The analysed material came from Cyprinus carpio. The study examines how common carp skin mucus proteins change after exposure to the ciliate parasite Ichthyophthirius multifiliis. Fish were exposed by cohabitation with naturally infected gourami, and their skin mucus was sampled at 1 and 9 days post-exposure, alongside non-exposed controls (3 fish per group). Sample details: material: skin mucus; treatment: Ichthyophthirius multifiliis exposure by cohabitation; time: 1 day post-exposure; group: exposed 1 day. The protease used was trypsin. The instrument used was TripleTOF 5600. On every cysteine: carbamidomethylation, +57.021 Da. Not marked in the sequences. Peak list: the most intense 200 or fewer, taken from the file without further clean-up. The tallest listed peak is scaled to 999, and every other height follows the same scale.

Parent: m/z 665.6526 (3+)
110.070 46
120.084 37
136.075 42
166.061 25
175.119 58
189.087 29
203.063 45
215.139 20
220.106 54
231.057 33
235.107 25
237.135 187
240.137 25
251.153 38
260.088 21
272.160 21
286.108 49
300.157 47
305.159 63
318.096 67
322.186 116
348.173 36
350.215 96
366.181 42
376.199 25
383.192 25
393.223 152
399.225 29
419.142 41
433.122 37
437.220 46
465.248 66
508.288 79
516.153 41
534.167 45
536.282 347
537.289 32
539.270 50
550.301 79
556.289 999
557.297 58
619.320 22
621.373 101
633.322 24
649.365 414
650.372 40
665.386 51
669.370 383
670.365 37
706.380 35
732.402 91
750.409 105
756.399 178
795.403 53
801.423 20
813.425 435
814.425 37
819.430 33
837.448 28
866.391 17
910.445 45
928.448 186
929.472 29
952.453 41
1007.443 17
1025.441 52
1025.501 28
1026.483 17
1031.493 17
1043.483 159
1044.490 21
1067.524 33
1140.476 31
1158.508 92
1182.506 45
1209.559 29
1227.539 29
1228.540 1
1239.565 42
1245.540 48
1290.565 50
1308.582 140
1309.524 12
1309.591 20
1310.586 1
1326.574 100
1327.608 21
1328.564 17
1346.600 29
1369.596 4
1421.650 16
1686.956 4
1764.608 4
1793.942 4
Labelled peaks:
y_1 +R 175.119
y_2 +F 322.186
y_3 +A 393.223
y_4 +Y 556.289
y_5 +I 669.370
y_6 +S 756.399
y_7 +G 813.425
y_8 +D 928.448
y_9 +D 1043.483
y_10 +D 1158.508
y_11 +S 1245.540
y_12 +T 1346.600
b_2 +VH 237.135
b_3 +L 350.215
b_4 +D 465.248
b_5 +A 536.282
b_6 +I 649.365
b_7 +T 750.409
b_8 +S 837.448
b_11 +DDD 1182.506
b_12 +G 1239.565
b_13 +S 1326.574
y_2-NH3 305.159
y_3-NH3 376.199
y_4-NH3 539.270
y_7-H2O 795.403
y_8-H2O 910.445
y_10-H2O 1140.476
y_11-H2O 1227.539
y_12-H2O 1328.564
b_7-H2O 732.402
b_8-H2O 819.430
b_13-H2O 1308.582
b_14-H2O 1421.650
a_5 508.288
a_6 621.373
internal TS 189.087
internal IT 215.139
internal YA 235.107
internal DGS 260.088
internal LDA 300.157
internal TSDD 419.142
internal SDDD 433.122
H immonium 110.070
Y immonium 136.075
b_5 iso1 537.289
y_4 iso1 557.297
b_6 iso1 650.372
y_7 iso1 814.425
y_9 iso1 1044.490
y_11-H2O iso1 1228.540
b_13-H2O iso1 1309.591
b_13-H2O iso2 1310.586
Ranking:
* VHLDAITSDDDGSIYAFR | very high
Formula: C87H131N23O31; Theoretical neutral mass: 1993.9381 Da; Mass error: -1.1 ppm; Order not fixed by the main ion series: V1-H2